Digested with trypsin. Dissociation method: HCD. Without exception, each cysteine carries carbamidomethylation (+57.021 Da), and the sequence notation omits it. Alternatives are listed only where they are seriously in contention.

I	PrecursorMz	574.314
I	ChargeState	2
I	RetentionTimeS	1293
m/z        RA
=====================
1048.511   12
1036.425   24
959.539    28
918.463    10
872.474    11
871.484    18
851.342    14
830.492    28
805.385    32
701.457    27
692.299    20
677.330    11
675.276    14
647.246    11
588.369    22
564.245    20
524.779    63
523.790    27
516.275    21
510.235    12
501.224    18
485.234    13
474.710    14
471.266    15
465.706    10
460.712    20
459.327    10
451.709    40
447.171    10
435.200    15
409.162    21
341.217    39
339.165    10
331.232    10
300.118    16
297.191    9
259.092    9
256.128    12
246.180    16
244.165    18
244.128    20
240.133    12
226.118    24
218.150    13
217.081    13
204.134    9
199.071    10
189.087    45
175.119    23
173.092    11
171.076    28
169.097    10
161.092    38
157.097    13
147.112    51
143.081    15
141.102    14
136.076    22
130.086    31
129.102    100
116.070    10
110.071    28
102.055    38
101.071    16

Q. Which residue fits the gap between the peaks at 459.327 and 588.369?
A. A difference of 129.042 is observed; it matches glutamate (E), residue mass 129.043.

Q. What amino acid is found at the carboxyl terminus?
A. Lysine (K)

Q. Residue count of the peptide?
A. It contains 10 residues.

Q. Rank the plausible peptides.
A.
1. TSEEIEKLAK (high)

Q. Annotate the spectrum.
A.
147.112 → y_1
218.150 → y_2
331.232 → y_3
459.327 → y_4
588.369 → y_5
701.457 → y_6
830.492 → y_7
959.539 → y_8
523.790 → y_9^2
189.087 → b_2
447.171 → b_4
129.102 → y_1-H2O
130.086 → y_1-NH3
471.266 → y_8-H2O^2
171.076 → b_2-H2O
300.118 → b_3-H2O
161.092 → a_2
102.055 → E immonium